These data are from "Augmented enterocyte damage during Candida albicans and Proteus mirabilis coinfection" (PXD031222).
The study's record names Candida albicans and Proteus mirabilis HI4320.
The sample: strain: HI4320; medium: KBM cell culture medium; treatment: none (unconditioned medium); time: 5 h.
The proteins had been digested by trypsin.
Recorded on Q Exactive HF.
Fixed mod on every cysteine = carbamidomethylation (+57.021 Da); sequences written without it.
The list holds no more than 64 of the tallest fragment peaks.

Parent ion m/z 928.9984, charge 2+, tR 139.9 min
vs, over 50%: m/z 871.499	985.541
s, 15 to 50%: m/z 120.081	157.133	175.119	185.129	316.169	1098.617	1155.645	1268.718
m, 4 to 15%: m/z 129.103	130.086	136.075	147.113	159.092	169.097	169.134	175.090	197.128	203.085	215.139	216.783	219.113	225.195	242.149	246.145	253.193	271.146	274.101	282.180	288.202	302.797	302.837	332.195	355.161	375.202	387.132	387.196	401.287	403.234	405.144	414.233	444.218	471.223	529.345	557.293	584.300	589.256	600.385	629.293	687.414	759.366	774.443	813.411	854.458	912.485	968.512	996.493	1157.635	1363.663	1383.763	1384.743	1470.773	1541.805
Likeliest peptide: AIMASDLGLNPSSAGAIIR 99%
Formula: C79H137N23O26S | Calculated mass: 1855.9826 Da | Explained intensity: 66% | Cleavages seen: 16 of 18 | Source protein: Ribosome-recycling factor (frr, B4F2D0)
Labelled peaks:
175.119 y(1)
288.202 y(2)
401.287 y(3)
529.345 y(5)
600.385 y(6)
687.414 y(7)
774.443 y(8)
871.499 y(9)
985.541 y(10)
1098.617 y(11)
1155.645 y(12)
1268.718 y(13)
1383.763 y(14)
1470.773 y(15)
1541.805 y(16)
185.129 b(2)
316.169 b(3)
589.256 b(6)
759.366 b(8)
968.512 y(10)-17
854.458 b(9)-18
157.133 a(2)
175.090 MA-28 internal
203.085 MA internal
242.149 GAI internal
274.101 ASD internal
405.144 MASD internal
471.223 PSSAGA internal